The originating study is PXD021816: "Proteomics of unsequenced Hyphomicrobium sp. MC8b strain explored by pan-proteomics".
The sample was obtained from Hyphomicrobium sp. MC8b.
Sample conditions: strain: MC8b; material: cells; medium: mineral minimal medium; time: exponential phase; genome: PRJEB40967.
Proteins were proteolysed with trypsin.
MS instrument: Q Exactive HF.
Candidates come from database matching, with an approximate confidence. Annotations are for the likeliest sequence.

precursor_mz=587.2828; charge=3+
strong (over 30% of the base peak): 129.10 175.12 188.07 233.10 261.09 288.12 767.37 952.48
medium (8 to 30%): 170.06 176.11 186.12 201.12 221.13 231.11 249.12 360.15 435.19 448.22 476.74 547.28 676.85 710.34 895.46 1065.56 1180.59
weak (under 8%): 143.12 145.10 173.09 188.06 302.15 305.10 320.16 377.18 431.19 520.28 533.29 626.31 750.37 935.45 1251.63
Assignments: {"175.12": "y1 +R", "377.18": "y3 +SD", "448.22": "y4 +A", "547.28": "y5 +V", "710.34": "y6 +Y", "767.37": "y7 +G", "895.46": "y8 +K", "952.48": "y9 +G", "476.74": "y9^2", "1065.56": "y10 +I", "533.29": "y10^2", "1180.59": "y11 +D", "1251.63": "y12 +A", "626.31": "y12^2", "676.85": "y13^2 +T", "750.37": "y14^2 +F", "261.09": "b2 +ME", "360.15": "y3-17", "431.19": "y4-17", "935.45": "y9-17", "233.10": "a2", "145.10": "int(TA-28)", "173.09": "int(TA)", "186.12": "int(GK)", "221.13": "int(FT-28)", "231.11": "int(FT-18)", "249.12": "int(FT)", "288.12": "int(TAD)", "302.15": "int(FTA-18)", "320.16": "int(FTA)", "435.19": "int(FTAD)"}
Best candidate: MEFTADIGKGYVASDR
Estimated confidence: very high
Modifications: none
Calculated mass: 1758.8247 Da
Intensity explained: 83%
Precursor neutral mass: 1758.827 Da